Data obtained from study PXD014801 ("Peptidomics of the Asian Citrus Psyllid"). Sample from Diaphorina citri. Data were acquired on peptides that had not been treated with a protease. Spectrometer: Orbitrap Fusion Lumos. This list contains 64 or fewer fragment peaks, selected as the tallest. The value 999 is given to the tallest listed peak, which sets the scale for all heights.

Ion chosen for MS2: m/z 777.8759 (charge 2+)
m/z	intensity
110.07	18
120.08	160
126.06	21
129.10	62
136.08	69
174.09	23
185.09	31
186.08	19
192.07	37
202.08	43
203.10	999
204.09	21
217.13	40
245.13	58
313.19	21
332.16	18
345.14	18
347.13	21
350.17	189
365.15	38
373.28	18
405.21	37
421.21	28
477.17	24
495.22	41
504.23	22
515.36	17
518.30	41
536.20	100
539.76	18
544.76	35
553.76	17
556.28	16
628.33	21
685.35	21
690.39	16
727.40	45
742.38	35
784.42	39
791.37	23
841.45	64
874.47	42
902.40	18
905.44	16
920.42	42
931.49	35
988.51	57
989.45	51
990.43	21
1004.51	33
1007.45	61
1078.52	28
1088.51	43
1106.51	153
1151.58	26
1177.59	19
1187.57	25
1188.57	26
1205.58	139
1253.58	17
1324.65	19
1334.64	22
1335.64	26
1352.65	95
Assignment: NSYGGPSKESVVFPS, firm
Precursor error: +0.7 ppm | Explained intensity: 73% | Cleavages seen: 8 of 14 | Observed mass: 1553.737 Da | Residues whose order the peaks leave open: N1-S2, G4-K8, P14-S15
Matched peaks: {"203.10": "y2+", "350.17": "y3+", "120.08": "immonium F", "1106.51": "b11+", "1205.58": "b12+", "1352.65": "b13+", "136.08": "immonium Y", "1007.45": "b10+", "245.13": "int. FP", "202.08": "b2+", "1088.51": "b11-H2O+", "920.42": "b9+", "874.47": "y8-H2O+", "495.22": "b10-H2O++", "217.13": "int. FP-CO", "365.15": "b3+", "544.76": "b11-H2O++", "185.09": "y2-H2O+", "1078.52": "a11+", "1188.57": "b12-H2O+ 13C", "1335.64": "b13-H2O+ 13C", "1187.57": "b12-H2O+", "174.09": "a2+", "791.37": "b8+", "504.23": "b10++", "1334.64": "b13-H2O+", "313.19": "int. PSK", "347.13": "b3-H2O+", "628.33": "int. PSKESV", "1177.59": "a12+", "1324.65": "a13+", "332.16": "y3-H2O+", "902.40": "b9-H2O+", "553.76": "b11++"}